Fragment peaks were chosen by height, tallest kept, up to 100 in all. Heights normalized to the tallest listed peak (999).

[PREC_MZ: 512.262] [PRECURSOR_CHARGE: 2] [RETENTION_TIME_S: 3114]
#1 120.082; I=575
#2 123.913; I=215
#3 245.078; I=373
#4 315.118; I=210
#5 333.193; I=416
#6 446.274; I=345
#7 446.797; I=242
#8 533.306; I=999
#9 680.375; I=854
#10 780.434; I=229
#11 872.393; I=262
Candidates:
1. EDVFSITGR - near certain, 99%
Mods: none
Calculated monoisotopic mass: 1022.5033 Da
Intensity explained: 75%
Precursor neutral mass: 1022.509 Da
Fragment assignments: imm(F) (120.082), b2 (245.078), y3 (333.193), y4 (446.274), y5 (533.306), y6 (680.375)

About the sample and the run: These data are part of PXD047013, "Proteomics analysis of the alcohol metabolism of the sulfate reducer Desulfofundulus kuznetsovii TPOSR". Organism(s): Desulfofundulus sp. TPOSR. Cleaved with trypsin. Instrument: Orbitrap Exploris 480 (fragmentation by HCD).